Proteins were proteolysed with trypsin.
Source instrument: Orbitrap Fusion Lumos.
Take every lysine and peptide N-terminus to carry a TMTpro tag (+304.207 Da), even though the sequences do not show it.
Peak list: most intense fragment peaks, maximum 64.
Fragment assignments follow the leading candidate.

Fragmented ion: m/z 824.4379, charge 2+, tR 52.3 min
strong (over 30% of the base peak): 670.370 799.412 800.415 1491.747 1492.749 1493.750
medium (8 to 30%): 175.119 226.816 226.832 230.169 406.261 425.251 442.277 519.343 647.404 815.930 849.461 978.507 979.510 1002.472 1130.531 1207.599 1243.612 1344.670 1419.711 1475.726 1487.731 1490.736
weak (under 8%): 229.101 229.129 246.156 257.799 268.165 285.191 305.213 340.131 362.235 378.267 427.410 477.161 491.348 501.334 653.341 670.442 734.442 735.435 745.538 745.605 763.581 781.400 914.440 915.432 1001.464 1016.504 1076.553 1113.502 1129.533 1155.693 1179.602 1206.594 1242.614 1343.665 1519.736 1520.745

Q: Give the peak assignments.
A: y_1 175.119; y_2 246.156; y_4 442.277; y_6 670.370; y_7 799.412; y_8 914.440; y_9 1001.464; y_10 1129.533; y_11 1242.614; b_1 406.261; b_2 519.343; b_3 647.404; b_4 734.442; b_5 849.461; b_6 978.507; b_8 1206.594; y_2-NH3 229.129; y_4-NH3 425.251; y_6-NH3 653.341; y_7-H2O 781.400; b_2-H2O 501.334; a_1 378.267; a_2 491.348; precursor-NH3 2+ 815.930; internal PVA 268.165; intact tag 305.213

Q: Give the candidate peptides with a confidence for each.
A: TLQSDEPMPVAR
Estimated probability: 99%